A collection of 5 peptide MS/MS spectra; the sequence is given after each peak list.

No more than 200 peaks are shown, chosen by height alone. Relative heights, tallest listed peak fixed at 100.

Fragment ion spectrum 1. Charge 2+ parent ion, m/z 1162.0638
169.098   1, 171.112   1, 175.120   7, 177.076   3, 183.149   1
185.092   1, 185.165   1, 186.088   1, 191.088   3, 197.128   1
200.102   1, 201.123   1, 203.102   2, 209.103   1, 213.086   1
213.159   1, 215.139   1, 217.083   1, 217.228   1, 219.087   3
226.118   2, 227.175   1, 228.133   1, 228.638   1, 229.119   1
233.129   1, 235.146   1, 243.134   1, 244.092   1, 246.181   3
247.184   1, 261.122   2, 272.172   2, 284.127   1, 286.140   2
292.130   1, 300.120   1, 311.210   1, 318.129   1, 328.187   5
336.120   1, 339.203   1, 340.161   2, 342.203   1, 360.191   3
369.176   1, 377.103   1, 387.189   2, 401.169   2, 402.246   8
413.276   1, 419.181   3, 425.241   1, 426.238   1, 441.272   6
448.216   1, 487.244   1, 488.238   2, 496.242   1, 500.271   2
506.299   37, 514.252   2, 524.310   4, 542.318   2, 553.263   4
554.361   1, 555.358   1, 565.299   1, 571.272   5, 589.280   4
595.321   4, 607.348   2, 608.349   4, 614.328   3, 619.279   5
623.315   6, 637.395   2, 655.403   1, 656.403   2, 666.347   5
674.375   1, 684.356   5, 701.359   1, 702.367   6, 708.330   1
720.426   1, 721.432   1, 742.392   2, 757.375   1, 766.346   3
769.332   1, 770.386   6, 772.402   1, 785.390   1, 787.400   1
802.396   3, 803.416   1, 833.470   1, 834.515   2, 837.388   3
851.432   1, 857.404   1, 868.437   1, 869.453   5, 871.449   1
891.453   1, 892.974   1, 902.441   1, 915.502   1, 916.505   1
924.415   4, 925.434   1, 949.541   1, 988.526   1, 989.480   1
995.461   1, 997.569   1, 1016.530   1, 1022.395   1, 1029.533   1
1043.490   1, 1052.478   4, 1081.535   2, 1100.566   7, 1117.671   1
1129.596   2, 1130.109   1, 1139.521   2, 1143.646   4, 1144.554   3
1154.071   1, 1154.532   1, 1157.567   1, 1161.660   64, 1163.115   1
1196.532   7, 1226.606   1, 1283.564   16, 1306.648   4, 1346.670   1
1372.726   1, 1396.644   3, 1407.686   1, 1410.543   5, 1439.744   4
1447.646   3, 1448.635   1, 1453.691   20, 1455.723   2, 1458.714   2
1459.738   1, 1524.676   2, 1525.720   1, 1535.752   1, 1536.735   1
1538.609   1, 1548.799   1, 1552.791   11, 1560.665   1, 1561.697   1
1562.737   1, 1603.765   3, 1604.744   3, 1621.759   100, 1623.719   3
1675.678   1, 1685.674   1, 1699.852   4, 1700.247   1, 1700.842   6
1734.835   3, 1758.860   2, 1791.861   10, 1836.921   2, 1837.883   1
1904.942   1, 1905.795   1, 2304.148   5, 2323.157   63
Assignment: TTTDLGLPAGLSGSGASAFGGGSADR
How sure: high
Could also be: -
Formula: C96H155N29O38; Matched intensity: 37%; Backbone bonds with an ion: 19 of 25; From protein: Outer membrane lipoprotein carrier protein LolA (SRIMR7_22025, A0ABY3Z3D8); Protein positions: 83-108
Labelled peaks: 1621.759 is y19; 1453.691 is y17; 1283.564 is y15; 1791.861 is y21; 175.120 is y1; 1196.532 is y14; 702.367 is b7; 619.279 is y7; 571.272 is b6-H2O; 684.356 is b7-H2O; 1052.478 is y12; 924.415 is y10; 589.280 is b6; 1396.644 is y16; 1603.765 is y19-H2O; 766.346 is y8; 1734.835 is y20; 837.388 is y9; 1604.744 is y19-NH3; 419.181 is b4; 1524.676 is y18; 1139.521 is y13; 286.140 is b3-H2O; 226.118 is PAG internal; 387.189 is TDLG internal; 514.252 is b5-H2O; 203.102 is b2; 401.169 is b4-H2O; 318.129 is TTD internal; 185.092 is b2-H2O; 300.120 is TTD-H2O internal; 674.375 is a7; 229.119 is DL internal; 339.203 is GLPA internal; 448.216 is y4; 201.123 is LS internal; 171.112 is LG internal; 1904.942 is y22; 995.461 is y11; 169.098 is PA internal; 217.083 is TD internal

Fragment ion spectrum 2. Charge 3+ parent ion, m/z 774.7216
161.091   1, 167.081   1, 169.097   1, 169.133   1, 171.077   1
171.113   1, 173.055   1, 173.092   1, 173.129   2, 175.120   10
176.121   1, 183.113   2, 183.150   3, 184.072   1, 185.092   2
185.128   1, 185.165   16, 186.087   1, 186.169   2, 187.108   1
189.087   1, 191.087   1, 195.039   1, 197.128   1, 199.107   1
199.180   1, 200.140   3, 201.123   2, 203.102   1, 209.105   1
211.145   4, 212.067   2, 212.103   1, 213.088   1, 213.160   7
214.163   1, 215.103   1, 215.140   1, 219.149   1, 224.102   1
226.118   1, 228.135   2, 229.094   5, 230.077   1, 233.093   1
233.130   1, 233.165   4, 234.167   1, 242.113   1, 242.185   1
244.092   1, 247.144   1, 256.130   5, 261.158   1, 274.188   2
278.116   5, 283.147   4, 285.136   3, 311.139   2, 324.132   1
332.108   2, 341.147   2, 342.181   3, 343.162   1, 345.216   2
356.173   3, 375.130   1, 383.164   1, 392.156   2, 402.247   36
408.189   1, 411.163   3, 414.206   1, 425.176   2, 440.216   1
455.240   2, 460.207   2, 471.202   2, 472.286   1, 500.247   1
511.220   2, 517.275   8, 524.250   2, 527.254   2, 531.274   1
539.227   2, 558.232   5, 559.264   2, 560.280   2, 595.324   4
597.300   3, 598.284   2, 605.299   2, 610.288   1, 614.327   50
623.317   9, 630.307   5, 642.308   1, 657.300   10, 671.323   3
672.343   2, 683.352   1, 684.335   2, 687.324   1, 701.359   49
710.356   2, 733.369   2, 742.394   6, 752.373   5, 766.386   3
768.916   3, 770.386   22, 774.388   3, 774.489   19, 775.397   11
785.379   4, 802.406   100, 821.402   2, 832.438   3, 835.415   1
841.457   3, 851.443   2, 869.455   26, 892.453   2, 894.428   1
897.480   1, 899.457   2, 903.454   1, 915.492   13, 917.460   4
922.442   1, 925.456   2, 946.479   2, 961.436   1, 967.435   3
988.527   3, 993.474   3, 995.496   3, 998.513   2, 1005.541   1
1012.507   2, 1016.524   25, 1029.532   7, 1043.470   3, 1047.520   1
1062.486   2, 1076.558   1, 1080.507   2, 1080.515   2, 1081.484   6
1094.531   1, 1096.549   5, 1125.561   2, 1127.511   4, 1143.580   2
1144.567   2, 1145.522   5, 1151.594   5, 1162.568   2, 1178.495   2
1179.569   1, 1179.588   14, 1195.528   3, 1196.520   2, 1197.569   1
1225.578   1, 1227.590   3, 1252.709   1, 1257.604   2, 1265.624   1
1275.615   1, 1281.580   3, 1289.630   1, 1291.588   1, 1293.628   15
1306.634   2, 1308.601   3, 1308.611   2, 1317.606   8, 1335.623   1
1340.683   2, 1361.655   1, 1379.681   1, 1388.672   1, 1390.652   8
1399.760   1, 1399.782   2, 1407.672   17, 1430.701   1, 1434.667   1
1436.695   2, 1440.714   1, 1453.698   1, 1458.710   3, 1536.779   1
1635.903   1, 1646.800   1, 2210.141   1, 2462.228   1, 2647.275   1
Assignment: VLSDAHFVFYNNLTSPDGAVR
How sure: high
Could also be: -
Formula: C105H156N28O32; Matched intensity: 69%; Backbone bonds with an ion: 15 of 20; From protein: General stress protein 16U (yceD2, A0ABY3YW39); Protein positions: 54-74
Labelled peaks: 802.406 is y8; 614.327 is y6; 701.359 is y7; 402.247 is y4; 869.455 is b8; 1016.524 is b9; 770.386 is b7; 1407.672 is b12; 185.165 is a2; 1293.628 is b11; 1179.588 is b10; 915.492 is y9; 175.120 is y1; 623.317 is b6; 517.275 is y5; 1390.652 is b12-NH3; 1029.532 is y10; 213.160 is b2; 742.394 is a7; 278.116 is YN internal; 229.094 is NN internal; 1151.594 is a10; 752.373 is b7-H2O; 283.147 is FY-CO internal; 785.379 is y8-NH3; 595.324 is a6; 597.300 is y6-NH3; 841.457 is a8; 411.163 is SDAH internal; 356.173 is AHF internal; 988.527 is a9; 285.136 is HF internal; 342.181 is y7-H2O²⁺; 200.140 is NL-CO internal; 228.135 is NL internal; 455.240 is AHFV internal; 185.092 is SP internal; 1436.695 is y13-NH3; 392.156 is YNN internal; 684.335 is y7-NH3; 1012.507 is y10-NH3; 524.250 is VFYN internal; 173.129 is LS-CO internal; 201.123 is LS internal; 1143.580 is y11; 539.227 is FYNN internal; 341.147 is PDGA internal; 1306.634 is y12; 851.443 is b8-H2O; 1125.561 is y11-H2O; 274.188 is y2; 998.513 is b9-H2O; 471.202 is DAHF internal; 183.113 is LS-H2O internal; 311.139 is FY internal; 186.169 is a2 M+1; 1453.698 is y13; 531.274 is HFVF internal; 171.113 is AV internal; 897.480 is y9-H2O; 215.140 is LT internal; 244.092 is DGA internal; 500.247 is y5-NH3; 1275.615 is b11-H2O; 683.352 is y7-H2O; 171.077 is TS-H2O internal; 324.132 is DAH internal; 209.105 is AH internal; 197.128 is LT-H2O internal; 903.454 is b16²⁺; 213.088 is PD internal; 343.162 is DGAV internal; 1379.681 is a12; 219.149 is FV-CO internal; 440.216 is PDGAV internal; 161.091 is TS-CO internal; 247.144 is FV internal; 176.121 is y1 M+1; 189.087 is TS internal; 173.055 is DG internal; 214.163 is b2 M+1; 167.081 is SP-H2O internal

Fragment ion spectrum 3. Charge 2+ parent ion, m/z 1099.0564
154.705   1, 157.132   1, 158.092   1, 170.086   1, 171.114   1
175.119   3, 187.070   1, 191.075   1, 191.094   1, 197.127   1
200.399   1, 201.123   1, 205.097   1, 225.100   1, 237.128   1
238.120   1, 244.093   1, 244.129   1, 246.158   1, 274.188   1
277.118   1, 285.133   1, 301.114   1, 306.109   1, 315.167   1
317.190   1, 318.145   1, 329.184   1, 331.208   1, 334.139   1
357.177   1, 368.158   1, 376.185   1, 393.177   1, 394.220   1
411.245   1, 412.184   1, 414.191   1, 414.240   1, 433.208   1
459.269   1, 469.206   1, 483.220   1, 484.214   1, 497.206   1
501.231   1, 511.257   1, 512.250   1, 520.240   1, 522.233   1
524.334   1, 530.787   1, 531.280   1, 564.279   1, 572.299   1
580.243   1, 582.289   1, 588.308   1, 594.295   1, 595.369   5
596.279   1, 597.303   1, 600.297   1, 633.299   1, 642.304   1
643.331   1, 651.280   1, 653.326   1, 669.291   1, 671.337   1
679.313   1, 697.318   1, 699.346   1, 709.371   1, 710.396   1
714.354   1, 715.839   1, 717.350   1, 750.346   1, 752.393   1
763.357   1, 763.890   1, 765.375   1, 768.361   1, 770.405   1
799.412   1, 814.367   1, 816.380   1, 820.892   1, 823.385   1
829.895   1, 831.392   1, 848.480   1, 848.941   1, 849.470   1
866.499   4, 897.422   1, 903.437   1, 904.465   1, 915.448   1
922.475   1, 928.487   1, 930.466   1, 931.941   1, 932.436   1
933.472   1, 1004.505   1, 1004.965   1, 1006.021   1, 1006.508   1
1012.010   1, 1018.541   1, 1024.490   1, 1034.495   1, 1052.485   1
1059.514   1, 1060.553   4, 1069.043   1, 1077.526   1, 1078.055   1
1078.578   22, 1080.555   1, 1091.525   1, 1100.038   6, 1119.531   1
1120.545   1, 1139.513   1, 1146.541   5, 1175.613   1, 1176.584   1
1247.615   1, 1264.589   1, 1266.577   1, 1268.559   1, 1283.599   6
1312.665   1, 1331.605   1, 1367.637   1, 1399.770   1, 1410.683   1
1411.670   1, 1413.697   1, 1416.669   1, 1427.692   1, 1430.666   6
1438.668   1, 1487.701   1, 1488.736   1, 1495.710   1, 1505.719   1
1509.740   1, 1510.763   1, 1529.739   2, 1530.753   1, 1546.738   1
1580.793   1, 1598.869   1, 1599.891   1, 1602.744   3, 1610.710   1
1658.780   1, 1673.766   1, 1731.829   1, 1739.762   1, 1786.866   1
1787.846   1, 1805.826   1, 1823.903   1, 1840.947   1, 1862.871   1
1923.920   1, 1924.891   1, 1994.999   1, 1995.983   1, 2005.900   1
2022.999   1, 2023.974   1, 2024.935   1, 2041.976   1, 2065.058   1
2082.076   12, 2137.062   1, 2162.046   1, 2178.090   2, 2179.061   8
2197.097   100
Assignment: DAGIGSVAVYADPDRDALHVR
How sure: fairly high
Could also be: -
Formula: C94H149N29O32; Matched intensity: 68%; Backbone bonds with an ion: 18 of 20; From protein: biotin carboxylase (accC, A0ABY3YZE2); Protein positions: 22-42
Labelled peaks: 2197.097 is prec; 1078.578 is y9; 2082.076 is y20; 595.369 is y5; 866.499 is y7; 175.119 is y1; 1602.744 is b16; 671.337 is b8; 582.289 is b7-H2O; 770.405 is b9; 1119.531 is b12; 752.393 is b9-H2O; 933.472 is b10; 1410.683 is y12-NH3; 2022.999 is b20; 653.326 is b8-H2O; 710.396 is y6; 484.214 is DPDR internal; 600.297 is b7; 1004.505 is b11; 1580.793 is y14-NH3; 2065.058 is y20-NH3; 244.093 is b3; 274.188 is y2; 1923.920 is b19; 1840.947 is y17; 1247.615 is y11-NH3; 1176.584 is y10-NH3; 483.220 is b6-H2O; 714.354 is y12²⁺; 357.177 is b4; 1786.866 is b18; 1673.766 is b17; 1509.740 is y13-NH3; 411.245 is y3; 849.470 is y7-NH3; 501.231 is b6; 763.890 is y13²⁺; 524.334 is y4; 1006.021 is y19²⁺; 848.480 is y7-H2O; 597.303 is y10²⁺; 187.070 is b2; 799.412 is y14²⁺; 1823.903 is y17-NH3; 848.941 is y15²⁺; 1331.605 is b14; 1994.999 is a20; 329.184 is a4; 158.092 is y1-NH3; 394.220 is y3-NH3; 244.129 is GSV internal; 315.167 is GIGS internal

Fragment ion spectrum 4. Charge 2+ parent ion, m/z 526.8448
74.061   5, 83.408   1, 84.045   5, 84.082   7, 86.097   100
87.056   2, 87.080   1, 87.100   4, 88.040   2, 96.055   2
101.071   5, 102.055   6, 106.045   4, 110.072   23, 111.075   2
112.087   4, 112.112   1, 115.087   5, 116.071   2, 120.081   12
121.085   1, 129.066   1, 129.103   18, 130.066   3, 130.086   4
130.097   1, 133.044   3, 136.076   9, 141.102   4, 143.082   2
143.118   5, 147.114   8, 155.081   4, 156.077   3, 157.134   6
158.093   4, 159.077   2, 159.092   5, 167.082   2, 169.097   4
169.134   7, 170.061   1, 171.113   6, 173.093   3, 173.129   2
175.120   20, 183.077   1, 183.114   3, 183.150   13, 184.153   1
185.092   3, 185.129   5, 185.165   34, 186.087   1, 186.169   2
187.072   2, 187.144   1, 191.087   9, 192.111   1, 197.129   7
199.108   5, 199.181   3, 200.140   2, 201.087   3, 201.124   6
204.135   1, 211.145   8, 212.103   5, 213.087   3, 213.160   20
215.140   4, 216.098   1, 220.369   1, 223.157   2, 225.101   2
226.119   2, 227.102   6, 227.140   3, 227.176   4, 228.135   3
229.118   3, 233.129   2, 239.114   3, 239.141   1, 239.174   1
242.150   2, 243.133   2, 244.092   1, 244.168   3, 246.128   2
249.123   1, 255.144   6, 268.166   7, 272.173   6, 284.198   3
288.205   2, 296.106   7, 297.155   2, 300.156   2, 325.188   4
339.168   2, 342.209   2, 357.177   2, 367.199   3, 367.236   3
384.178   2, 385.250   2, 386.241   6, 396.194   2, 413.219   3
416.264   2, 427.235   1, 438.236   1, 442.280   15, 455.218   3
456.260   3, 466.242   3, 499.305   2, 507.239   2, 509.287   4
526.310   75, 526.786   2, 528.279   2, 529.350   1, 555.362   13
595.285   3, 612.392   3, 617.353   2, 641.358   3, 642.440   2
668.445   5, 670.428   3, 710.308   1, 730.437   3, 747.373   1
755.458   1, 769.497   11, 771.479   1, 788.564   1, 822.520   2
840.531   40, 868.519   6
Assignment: VIATLLGIPR
How sure: high
Could also be: -
Formula: C49H89N13O12; Matched intensity: 48%; Backbone bonds with an ion: 8 of 9; From protein: Pimeloyl-[acyl-carrier protein] synthase (bioI2, A0ABY3YTI3); Protein positions: 154-163
Labelled peaks: 86.097 is imm(L/I); 840.531 is y8; 185.165 is a2; 175.120 is y1; 213.160 is b2; 442.280 is y4; 555.362 is y5; 183.150 is IP-CO internal; 769.497 is y7; 211.145 is IP internal; 268.166 is GIP internal; 197.129 is TL-H2O internal; 272.173 is y2; 157.134 is IA-CO internal; 171.113 is LG internal; 255.144 is y2-NH3; 668.445 is b7; 185.129 is IA internal; 74.061 is imm(T); 143.118 is LG-CO internal; 155.081 is AT-H2O internal; 87.100 is imm(L/I) M+1; 112.087 is imm(R-NH3); 215.140 is TL internal; 227.176 is LL internal; 158.093 is y1-NH3; 284.198 is b3; 173.093 is AT internal; 199.181 is LL-CO internal; 367.236 is b4-H2O; 822.520 is y8-H2O; 186.169 is a2 M+1; 385.250 is b4; 187.144 is TL-CO internal; 184.153 is IP-CO internal M+1

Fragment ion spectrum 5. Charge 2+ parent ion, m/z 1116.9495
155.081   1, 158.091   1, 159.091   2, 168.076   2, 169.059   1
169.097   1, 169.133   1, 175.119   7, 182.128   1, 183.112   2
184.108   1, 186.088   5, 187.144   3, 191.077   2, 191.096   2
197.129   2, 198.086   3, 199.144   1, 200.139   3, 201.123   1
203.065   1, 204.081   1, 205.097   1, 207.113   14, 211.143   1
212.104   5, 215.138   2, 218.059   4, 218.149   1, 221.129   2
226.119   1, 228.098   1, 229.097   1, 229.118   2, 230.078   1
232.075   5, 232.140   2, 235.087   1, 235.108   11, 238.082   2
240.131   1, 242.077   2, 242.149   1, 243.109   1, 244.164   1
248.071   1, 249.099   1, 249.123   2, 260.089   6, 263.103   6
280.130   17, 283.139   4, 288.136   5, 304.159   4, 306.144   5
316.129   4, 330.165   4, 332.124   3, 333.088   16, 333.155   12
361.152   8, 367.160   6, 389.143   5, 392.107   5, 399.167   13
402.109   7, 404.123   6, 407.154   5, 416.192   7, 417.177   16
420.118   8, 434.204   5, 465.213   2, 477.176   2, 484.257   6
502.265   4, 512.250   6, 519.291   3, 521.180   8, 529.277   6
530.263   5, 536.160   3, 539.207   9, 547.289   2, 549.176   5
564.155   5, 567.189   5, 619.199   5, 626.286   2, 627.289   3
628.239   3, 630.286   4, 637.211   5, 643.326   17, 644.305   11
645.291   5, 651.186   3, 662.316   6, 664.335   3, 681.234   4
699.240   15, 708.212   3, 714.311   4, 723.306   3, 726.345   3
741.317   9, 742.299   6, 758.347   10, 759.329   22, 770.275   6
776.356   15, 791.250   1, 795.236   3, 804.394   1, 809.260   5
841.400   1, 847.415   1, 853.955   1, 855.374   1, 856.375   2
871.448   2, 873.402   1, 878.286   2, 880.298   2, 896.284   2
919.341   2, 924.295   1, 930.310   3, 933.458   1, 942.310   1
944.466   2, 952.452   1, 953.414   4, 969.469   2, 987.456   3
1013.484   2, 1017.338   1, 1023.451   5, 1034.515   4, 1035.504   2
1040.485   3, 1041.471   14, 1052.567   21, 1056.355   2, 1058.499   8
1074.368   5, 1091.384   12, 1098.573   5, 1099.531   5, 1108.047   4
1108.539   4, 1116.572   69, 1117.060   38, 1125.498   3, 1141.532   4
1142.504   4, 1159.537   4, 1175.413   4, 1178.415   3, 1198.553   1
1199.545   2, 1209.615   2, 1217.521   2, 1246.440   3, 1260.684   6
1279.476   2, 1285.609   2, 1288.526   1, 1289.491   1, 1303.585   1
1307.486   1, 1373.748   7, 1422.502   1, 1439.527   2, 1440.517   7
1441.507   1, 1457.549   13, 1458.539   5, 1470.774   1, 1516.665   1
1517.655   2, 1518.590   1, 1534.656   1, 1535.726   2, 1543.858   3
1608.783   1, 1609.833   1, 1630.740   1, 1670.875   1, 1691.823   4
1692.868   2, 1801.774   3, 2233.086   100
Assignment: QGFTIDNPNATGSC[Carbamidomethyl]AC[Carbamidomethyl]GDSFN
How sure: high
Could also be: -
Formula: C90H133N27O36S2; Matched intensity: 37%; Backbone bonds with an ion: 17 of 20; From protein: Iron-sulfur cluster insertion protein ErpA (erpA, A0ABY3Z8F4); Protein positions: 97-117
Labelled peaks: 759.329 is b7-NH3; 280.130 is y2; 333.088 is C[Carbamidomethyl]GD internal; 417.177 is b4-NH3; 699.240 is y6; 776.356 is b7; 1041.471 is b10-NH3; 1457.549 is y14; 333.155 is b3; 644.305 is b6-H2O; 758.347 is b7-H2O; 539.207 is y5; 420.118 is C[Carbamidomethyl]GDS internal; 1058.499 is b10; 416.192 is b4-H2O; 1440.517 is y14-NH3; 662.316 is b6; 529.277 is b5-H2O; 367.160 is y3; 263.103 is y2-NH3; 260.089 is GDS internal; 770.275 is y7; 404.123 is AC[Carbamidomethyl]GD internal; 434.204 is b4; 530.263 is b5-NH3; 392.107 is C[Carbamidomethyl]AC[Carbamidomethyl] internal; 186.088 is b2; 1074.368 is y10; 288.136 is GFT-H2O internal; 306.144 is GFT internal; 645.291 is b6-NH3; 407.154 is GDSF internal; 1159.537 is b11; 1142.504 is b11-NH3; 1141.532 is b11-H2O; 1175.413 is y11; 681.234 is y6-H2O; 316.129 is b3-NH3; 283.139 is PNA internal; 330.165 is TID internal; 519.291 is a5; 1040.485 is b10-H2O; 1246.440 is y12; 987.456 is b9; 930.310 is y8; 547.289 is b5; 1056.355 is y10-H2O; 1517.655 is b15-NH3; 1439.527 is y14-H2O; 168.076 is b2-H2O; 242.077 is GDS-H2O internal; 1199.545 is b12-NH3; 856.375 is b8-NH3; 1534.656 is b15; 1017.338 is y9; 1303.585 is b13; 1516.665 is b15-H2O; 1198.553 is b12-H2O; 873.402 is b8; 158.091 is a2; 169.059 is b2-NH3

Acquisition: Organism: Streptomyces rimosus subsp. rimosus. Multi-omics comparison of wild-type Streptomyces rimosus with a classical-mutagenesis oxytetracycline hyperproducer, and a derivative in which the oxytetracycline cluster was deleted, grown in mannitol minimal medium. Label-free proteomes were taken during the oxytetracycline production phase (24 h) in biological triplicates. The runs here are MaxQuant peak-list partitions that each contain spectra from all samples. The enzyme used for digestion was trypsin. Spectra were acquired on Q Exactive HF. The software merged each recognised isotope cluster into one peak at charge 1.